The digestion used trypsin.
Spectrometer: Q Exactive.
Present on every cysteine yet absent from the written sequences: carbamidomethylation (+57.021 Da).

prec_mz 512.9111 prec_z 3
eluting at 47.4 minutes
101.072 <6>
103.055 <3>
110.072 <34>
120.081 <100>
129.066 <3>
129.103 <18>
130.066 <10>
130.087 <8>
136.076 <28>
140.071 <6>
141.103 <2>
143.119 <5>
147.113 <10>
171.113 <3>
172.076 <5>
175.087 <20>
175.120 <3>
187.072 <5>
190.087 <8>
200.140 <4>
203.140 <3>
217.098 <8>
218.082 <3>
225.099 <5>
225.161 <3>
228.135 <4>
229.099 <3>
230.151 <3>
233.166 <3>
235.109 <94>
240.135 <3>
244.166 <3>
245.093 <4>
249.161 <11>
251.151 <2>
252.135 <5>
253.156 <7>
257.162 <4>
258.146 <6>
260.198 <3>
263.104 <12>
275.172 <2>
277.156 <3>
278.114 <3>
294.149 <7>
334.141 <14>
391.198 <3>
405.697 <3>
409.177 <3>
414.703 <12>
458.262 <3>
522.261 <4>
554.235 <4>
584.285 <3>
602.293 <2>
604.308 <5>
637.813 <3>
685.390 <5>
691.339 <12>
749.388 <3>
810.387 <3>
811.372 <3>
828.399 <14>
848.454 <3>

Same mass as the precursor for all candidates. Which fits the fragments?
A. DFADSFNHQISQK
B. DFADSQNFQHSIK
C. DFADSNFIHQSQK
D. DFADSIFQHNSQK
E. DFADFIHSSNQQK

(E)
Matched b and y ion counts: 6 for A, 6 for B, 6 for C, 6 for D and 10 for E.

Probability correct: 99%
Fragment ions: imm(F) at 120.081, a2 at 235.109, imm(H) at 110.072, y1-H2O at 129.103, b3 at 334.141, y7 at 828.399, y7²⁺ at 414.703, b2 at 263.104, y6 at 691.339, y1 at 147.113, y1-NH3 at 130.087, y2-NH3 at 258.146, imm(Q) at 101.072, y5 at 604.308, AD internal at 187.072, HS internal at 225.099, y2-H2O at 257.162, b2-H2O at 245.093, y7-NH3 at 811.372, y11²⁺ at 637.813, y7-H2O²⁺ at 405.697, y7-H2O at 810.387, y2 at 275.172, y10²⁺ at 602.293, IH internal at 251.151